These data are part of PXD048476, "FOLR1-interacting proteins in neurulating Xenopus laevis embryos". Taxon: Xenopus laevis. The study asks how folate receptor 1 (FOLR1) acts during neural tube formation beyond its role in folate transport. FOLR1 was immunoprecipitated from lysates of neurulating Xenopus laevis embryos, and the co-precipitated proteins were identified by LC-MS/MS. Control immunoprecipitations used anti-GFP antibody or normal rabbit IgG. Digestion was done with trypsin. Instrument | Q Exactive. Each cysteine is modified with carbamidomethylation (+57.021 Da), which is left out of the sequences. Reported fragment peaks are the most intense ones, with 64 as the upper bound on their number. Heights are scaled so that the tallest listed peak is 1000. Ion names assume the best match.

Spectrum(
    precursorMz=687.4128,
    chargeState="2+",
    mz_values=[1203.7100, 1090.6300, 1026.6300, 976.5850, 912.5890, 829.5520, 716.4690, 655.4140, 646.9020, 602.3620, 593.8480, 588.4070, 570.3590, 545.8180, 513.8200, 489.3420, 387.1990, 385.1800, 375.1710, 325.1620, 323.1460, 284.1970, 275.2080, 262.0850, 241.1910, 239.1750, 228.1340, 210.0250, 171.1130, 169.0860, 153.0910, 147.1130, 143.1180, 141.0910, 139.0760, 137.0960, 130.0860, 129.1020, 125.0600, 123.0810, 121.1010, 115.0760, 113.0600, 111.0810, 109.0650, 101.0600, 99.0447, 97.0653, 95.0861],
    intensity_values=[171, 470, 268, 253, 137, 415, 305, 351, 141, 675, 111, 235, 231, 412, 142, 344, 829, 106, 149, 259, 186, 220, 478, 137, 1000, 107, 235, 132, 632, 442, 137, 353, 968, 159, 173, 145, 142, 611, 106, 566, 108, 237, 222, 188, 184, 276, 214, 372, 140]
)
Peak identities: y1-H2O 129.1020, y1-NH3 130.0860, a2 143.1180, y1 147.1130, b2 171.1130, int(LN) 228.1340, int(NM(+15.99)) 262.0850, y2 275.2080, b3 284.1970, int(LNM(+15.99)) 375.1710, y4 489.3420, y9-CH4SO++ 513.8200, y9++ 545.8180, y10-CH4SO++ 570.3590, y5 588.4070, y10-NH3++ 593.8480, y10++ 602.3620, p-CH4SO++ 655.4140, y6 716.4690, y7 829.5520, y8-CH4SO 912.5890, y8 976.5850, y9-CH4SO 1026.6300, y9 1090.6300, y10 1203.7100
Potential peptides:
1. GILNM(+15.99)LQVTIKK [99%]
Calculated monoisotopic mass: 1372.8112 Da
Precursor error: -0.1 ppm
Order not shown by the fragments: G1-I2, T9-I10